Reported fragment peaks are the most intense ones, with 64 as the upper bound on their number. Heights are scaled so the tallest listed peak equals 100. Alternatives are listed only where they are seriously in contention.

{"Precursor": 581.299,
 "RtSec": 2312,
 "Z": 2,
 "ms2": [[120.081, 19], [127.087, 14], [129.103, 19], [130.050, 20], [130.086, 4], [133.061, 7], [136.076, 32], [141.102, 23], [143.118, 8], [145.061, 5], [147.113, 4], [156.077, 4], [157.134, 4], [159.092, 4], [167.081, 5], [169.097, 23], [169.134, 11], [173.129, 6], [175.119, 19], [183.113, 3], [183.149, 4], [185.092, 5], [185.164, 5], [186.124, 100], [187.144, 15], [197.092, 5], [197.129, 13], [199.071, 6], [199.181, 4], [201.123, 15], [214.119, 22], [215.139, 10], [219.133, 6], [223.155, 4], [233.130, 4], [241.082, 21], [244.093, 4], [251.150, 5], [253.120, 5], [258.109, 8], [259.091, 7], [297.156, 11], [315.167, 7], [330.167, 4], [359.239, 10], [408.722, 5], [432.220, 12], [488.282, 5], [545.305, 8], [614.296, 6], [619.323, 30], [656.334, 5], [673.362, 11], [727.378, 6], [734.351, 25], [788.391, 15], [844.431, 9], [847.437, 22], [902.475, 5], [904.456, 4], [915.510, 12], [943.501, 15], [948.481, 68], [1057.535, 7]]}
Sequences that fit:
1) NVTLDMELAR: confident
Backbone bonds with an ion: 7 of 9 | Source protein: Proline dehydrogenase 1, mitochondrial (Prodh, Q9WU79) | Protein's organism: Mus musculus | Termini: one end was not made by the enzyme
Fragment assignments: 175.119 (y1), 359.239 (y3), 488.282 (y4), 619.323 (y5), 734.351 (y6), 847.437 (y7), 948.481 (y8), 214.119 (b2), 315.167 (b3), 197.092 (b2-NH3), 297.156 (b3-H2O), 186.124 (a2), 173.129 (int(VT-CO)), 183.113 (int(VT-H2O)), 187.144 (int(TL-CO)), 197.129 (int(TL-H2O)), 201.123 (int(VT)), 215.139 (int(TL)), 330.167 (int(TLD))

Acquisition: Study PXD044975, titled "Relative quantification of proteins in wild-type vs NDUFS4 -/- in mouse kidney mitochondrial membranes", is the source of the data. Sample from Mus musculus. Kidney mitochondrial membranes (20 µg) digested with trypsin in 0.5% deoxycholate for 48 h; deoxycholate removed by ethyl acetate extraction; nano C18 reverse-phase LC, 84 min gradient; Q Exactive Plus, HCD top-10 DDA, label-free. Conditions of this sample: material: kidney mitochondrial membranes; genotype: Ndufs4 knockout (-/-); health: Leigh syndrome model; time: age 4-5 weeks. Proteins were proteolysed with trypsin. Fragmentation used: HCD.